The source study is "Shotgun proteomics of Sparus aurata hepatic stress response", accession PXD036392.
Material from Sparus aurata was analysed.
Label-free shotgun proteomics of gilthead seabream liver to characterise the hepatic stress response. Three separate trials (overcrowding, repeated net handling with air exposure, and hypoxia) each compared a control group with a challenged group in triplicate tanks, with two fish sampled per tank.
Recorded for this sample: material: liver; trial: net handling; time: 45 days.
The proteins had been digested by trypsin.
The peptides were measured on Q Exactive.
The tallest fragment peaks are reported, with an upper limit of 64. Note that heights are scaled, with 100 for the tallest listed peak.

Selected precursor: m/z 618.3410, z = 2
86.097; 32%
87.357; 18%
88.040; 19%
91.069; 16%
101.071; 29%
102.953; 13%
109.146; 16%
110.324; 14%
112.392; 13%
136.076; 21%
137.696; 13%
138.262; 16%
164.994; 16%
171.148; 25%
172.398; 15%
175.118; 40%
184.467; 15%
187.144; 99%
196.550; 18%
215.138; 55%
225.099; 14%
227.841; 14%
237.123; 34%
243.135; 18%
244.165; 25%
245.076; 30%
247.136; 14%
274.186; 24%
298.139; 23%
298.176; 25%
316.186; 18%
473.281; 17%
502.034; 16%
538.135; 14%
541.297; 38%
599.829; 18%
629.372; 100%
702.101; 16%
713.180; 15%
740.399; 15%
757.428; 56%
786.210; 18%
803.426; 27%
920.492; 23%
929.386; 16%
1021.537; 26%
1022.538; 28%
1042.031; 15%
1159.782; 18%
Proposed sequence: TLTYQGVQAVR
Probability: 0.99
Modifications: none
Chemical formula: C54H90N16O17
Mass error: +0.4 ppm
Intensity explained: 50%
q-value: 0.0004
Specificity: one end was not made by the enzyme
Order not fixed by the main ion series: T1-L2, G6-V7, Q8-A9
Annotated peaks:
86.097; 32% "Imm-L/I"
87.357; 18% "none"
88.040; 19% "none"
91.069; 16% "none"
101.071; 29% "Imm-Q"
102.953; 13% "none"
109.146; 16% "none"
110.324; 14% "none"
112.392; 13% "none"
136.076; 21% "Imm-Y"
137.696; 13% "none"
138.262; 16% "none"
164.994; 16% "none"
171.148; 25% "none"
172.398; 15% "none"
175.118; 40% "y1"
184.467; 15% "none"
187.144; 99% "a2"
196.550; 18% "none"
215.138; 55% "b2"
225.099; 14% "none"
227.841; 14% "none"
237.123; 34% "none"
243.135; 18% "none"
244.165; 25% "none"
245.076; 30% "none"
247.136; 14% "none"
274.186; 24% "y2"
298.139; 23% "none"
298.176; 25% "b3-H2O"
316.186; 18% "b3"
473.281; 17% "y4"
502.034; 16% "none"
538.135; 14% "none"
541.297; 38% "none"
599.829; 18% "none"
629.372; 100% "y6"
702.101; 16% "none"
713.180; 15% "none"
740.399; 15% "y7-NH3"
757.428; 56% "y7"
786.210; 18% "none"
803.426; 27% "none"
920.492; 23% "y8"
929.386; 16% "none"
1021.537; 26% "y9"
1022.538; 28% "y9 isotope"
1042.031; 15% "none"
1159.782; 18% "none"